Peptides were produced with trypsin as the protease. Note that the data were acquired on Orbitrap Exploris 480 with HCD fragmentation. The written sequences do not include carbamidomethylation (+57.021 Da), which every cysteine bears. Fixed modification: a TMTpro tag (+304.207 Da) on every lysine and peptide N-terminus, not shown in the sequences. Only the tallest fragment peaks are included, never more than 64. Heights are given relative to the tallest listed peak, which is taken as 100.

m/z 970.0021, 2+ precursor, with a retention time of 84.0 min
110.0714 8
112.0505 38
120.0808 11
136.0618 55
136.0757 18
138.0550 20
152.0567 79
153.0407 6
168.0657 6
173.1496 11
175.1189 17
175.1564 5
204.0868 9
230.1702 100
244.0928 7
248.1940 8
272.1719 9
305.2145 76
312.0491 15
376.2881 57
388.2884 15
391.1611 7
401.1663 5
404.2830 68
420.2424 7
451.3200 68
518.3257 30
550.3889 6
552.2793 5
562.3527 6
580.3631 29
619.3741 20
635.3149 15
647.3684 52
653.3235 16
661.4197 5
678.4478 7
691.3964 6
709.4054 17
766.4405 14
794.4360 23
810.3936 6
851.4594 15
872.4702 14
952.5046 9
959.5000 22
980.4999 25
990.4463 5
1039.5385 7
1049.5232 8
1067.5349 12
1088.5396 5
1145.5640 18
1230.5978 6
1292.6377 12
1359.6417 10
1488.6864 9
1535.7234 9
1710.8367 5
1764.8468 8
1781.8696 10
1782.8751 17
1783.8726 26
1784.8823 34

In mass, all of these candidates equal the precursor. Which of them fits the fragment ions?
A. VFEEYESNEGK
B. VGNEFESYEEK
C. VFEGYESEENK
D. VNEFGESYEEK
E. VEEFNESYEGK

D - VNEFGESYEEK.

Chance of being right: 99%
Peak identities:
- 305.2145: intact tag
- 404.2830: b1
- 451.3200: y1
- 376.2881: a1
- 647.3684: b3
- 518.3257: b2
- 580.3631: y2
- 980.4999: b6
- 794.4360: b4
- 959.5000: y5
- 619.3741: a3
- 1145.5640: y7
- 136.0757: Y immonium
- 709.4054: y3
- 851.4594: b5
- 872.4702: y4
- 766.4405: a4
- 1292.6377: y8
- 1067.5349: b7
- 120.0808: F immonium
- 1359.6417: b9
- 1535.7234: y10
- 952.5046: a6
- 1488.6864: b10
- 1049.5232: b7-H2O
- 391.1611: NEF internal
- 1039.5385: a7
- 244.0928: NE internal
- 562.3527: y2-H2O
- 691.3964: y3-H2O
- 1230.5978: b8
- 1088.5396: y6